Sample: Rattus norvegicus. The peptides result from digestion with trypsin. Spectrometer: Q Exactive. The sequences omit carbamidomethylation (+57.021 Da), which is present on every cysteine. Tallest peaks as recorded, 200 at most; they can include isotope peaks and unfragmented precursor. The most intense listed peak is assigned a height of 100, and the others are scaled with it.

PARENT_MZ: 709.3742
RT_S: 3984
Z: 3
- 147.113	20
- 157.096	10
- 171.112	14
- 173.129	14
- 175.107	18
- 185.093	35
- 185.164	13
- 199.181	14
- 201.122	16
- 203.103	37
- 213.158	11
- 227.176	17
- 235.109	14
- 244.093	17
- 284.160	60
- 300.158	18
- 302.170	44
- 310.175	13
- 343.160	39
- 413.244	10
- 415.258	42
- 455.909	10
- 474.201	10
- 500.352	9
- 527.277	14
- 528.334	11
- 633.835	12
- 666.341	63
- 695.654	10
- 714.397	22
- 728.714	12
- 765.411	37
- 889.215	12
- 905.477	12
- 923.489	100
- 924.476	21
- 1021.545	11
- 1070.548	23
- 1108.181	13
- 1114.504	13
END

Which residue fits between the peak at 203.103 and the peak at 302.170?
Delta = 99.067; match: valine (V) (residue mass 99.068).

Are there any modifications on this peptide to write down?
No, nothing to report.

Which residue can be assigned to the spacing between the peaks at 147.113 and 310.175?
With a residue mass of 163.063, tyrosine (Y) matches the gap of 163.062.

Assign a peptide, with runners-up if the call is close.
TTVLLADINDFGTVNEIYK 0.99

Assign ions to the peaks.
y1 at 147.11, y2 at 310.18, y5 at 666.34, y6 at 765.41, y8 at 923.49, y9 at 1070.55, b2 at 203.10, b3 at 302.17, b4 at 415.26, b5 at 528.33, b7 at 714.40, y8-H2O at 905.48, y9-NH3^2+ at 527.28, b2-H2O at 185.09, b3-H2O at 284.16, a2 at 175.11, int. TV-CO at 173.13, int. VL-CO at 185.16, int. LL-CO at 199.18, int. TV at 201.12, int. VL at 213.16, int. LL at 227.18, int. NE at 244.09, int. DIN at 343.16

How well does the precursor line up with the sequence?
We calculate m/z 709.3720, so the error is +3.0 ppm.

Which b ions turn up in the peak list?
b2, b3, b4, b5 and b7.

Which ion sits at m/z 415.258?
It is b4 at m/z 415.258: the first 4 residues (TTVL), charge 1+.